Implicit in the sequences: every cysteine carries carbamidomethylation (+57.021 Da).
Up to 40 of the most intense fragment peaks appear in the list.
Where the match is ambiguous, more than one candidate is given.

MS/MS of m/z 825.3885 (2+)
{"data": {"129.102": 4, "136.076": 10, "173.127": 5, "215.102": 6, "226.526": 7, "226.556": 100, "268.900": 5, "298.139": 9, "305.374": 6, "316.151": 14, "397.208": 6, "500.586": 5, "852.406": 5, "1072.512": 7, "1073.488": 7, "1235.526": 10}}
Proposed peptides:
#1 VDTVYGYDYLGADAK [90%]
Mods: none | Explained intensity: 30% | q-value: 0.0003 | Source protein: NADH-ubiquinone oxidoreductase 78 kDa subunit, mitochondrial (FOMPIDRAFT_161048, S8F480) | Location: 449-463 | Stretches of unproven order: V1-D2, V4-Y5, G6-Y7, D8-K15
Explained peaks: y1-H2O+ at 129.102, immonium Y at 136.076, b2+ at 215.102, b3-H2O+ at 298.139, b3+ at 316.151, b4-H2O+ at 397.208, y8+ at 852.406, y10+ at 1072.512

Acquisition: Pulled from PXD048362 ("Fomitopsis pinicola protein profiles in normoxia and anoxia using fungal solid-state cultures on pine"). The sample was prepared from Fomitopsis pinicola. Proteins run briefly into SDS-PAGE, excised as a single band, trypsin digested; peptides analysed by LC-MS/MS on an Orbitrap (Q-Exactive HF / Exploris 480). Digested with trypsin. For these measurements the instrument was Orbitrap Exploris 480.